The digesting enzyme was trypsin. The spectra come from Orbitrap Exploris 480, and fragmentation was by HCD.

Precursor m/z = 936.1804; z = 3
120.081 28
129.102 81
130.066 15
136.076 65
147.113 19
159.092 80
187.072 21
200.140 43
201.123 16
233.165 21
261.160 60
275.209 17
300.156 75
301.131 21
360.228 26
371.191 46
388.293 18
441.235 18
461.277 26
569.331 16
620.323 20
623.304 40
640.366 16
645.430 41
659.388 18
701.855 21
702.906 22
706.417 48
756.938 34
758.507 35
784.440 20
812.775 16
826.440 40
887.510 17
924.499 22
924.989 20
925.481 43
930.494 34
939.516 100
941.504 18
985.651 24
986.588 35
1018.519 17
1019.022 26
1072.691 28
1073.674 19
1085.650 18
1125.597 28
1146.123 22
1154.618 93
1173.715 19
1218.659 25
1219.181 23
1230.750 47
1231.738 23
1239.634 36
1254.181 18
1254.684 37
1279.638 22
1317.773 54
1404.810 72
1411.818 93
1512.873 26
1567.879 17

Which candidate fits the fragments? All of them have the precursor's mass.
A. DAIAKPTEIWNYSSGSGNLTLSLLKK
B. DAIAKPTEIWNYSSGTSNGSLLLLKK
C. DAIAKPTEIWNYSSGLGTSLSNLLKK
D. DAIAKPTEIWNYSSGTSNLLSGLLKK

DAIAKPTEIWNYSSGTSNLLSGLLKK, option D. b and y ions matched to peaks: 23 for A, 25 for B, 23 for C and 27 for D.

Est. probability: 90%
Annotated peaks:
| m/z | ion |
|---|---|
| 147.113 | y1 |
| 275.209 | y2 |
| 388.293 | y3 |
| 645.430 | y6 |
| 758.507 | y7 |
| 985.651 | y9 |
| 1072.691 | y10 |
| 1173.715 | y11 |
| 1230.750 | y12 |
| 1317.773 | y13 |
| 659.388 | y13 2+ |
| 1404.810 | y14 |
| 702.906 | y14 2+ |
| 1567.879 | y15 |
| 784.440 | y15 2+ |
| 1154.618 | y21 2+ |
| 1218.659 | y22 2+ |
| 1254.181 | y23 2+ |
| 187.072 | b2 |
| 300.156 | b3 |
| 371.191 | b4 |
| 826.440 | b8 |
| 939.516 | b9 |
| 1125.597 | b10 |
| 1239.634 | b11 |
| 620.323 | b11 2+ |
| 701.855 | b12 2+ |
| 129.102 | y1-H2O |
| 925.481 | y17-H2O 2+ |
| 930.494 | precursor-NH3 3+ |
| 200.140 | internal AK |
| 201.123 | internal LS |
| 301.131 | internal WN |
| 441.235 | internal PTEI |
| 136.076 | imm Y |
| 159.092 | imm W |
| 1254.684 | y23 2+ isotope |
Another precursor seems to contribute: IFVTPTQVVENGTLLIK/2 at m/z 936.55, with b2 261.160, b3 360.228, b4 461.277, y9 986.588, y13 1411.818, y14 1512.873